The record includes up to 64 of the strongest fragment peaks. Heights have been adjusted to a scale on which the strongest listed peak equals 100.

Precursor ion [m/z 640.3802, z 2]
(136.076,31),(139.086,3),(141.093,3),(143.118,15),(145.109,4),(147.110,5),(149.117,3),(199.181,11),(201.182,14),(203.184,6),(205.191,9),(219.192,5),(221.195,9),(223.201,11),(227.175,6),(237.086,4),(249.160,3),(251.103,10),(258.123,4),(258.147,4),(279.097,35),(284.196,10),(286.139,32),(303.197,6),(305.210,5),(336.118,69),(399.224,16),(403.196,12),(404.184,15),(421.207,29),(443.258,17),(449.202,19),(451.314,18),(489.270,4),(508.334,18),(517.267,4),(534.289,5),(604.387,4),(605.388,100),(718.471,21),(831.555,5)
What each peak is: 451.314 (y1), 508.334 (y2), 605.388 (y3), 718.471 (y4), 831.555 (y5), 279.097 (b2), 336.118 (b3), 449.202 (b4), 251.103 (a2), 421.207 (a4), 199.181 (int. II-CO), 227.175 (int. II), 284.196 (int. GII), 286.139 (int. DGI), 399.224 (int. DGII), 136.076 (immonium Y), 305.210 (whole tag)
Top hit: YDGIILPGK(+304.21) [99%]
Modifications: an iTRAQ 8-plex tag on K9
Chemical formula: C53[13C]7H98N13[15N]O16
Error: -2.5 ppm
Matched intensity: 72%
Bonds covered: 7 of 8
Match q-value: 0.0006
Observed mass: 1278.746 Da

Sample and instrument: Protease for the digest: trypsin. Acquisition instrument: Q Exactive.